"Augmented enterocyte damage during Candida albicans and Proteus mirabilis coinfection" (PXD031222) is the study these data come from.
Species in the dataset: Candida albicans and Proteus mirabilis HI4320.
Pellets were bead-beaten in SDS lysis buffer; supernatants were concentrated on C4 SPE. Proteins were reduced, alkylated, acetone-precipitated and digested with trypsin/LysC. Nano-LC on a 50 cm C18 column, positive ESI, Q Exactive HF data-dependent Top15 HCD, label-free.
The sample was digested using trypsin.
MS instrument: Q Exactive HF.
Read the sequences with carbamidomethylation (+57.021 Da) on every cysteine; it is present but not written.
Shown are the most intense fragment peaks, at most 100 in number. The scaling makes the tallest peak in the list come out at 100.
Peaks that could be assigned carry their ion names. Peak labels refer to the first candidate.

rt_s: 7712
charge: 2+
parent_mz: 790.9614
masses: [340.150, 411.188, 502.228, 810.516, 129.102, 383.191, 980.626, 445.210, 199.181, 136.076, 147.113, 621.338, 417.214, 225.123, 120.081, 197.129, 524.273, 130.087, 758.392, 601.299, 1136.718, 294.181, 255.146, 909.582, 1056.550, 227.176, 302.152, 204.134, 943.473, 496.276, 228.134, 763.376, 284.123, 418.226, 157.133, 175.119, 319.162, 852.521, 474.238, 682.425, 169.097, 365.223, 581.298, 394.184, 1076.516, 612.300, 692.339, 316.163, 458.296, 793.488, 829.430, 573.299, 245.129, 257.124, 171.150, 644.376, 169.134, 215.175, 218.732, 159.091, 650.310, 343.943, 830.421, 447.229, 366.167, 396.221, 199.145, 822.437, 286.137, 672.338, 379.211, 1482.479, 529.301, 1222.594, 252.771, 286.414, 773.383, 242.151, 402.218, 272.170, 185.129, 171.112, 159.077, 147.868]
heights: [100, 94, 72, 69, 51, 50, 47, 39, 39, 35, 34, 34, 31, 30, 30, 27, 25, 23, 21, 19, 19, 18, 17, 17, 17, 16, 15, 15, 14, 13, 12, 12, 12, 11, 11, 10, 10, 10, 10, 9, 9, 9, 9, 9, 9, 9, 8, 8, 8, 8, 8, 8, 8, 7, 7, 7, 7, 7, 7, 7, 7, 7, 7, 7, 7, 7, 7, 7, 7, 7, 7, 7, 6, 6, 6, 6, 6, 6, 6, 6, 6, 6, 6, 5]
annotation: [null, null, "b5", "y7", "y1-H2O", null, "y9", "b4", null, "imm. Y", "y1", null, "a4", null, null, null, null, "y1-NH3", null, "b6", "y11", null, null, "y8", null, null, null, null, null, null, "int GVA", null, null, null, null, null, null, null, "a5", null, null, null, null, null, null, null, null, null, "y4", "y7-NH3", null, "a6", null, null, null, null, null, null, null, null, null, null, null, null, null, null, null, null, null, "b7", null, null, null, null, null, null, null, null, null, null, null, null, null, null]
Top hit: (-17.03)-QGYLGVAVPVRPTLK - very high
Mods: cyclisation to pyroglutamate on the N-terminus | Chemical formula: C74H121N19O19 | Theoretical neutral mass: 1579.9086 Da | Mass error: -0.2 ppm | Matched intensity: 35% | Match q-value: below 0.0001 | Source protein: N-acetyltransferase domain-containing protein (PMI3113, B4F0S6) | Position in protein: 143-157 | Organism: Proteus mirabilis | Order not shown by the fragments: Q1-L4, P9-R11, P12-L14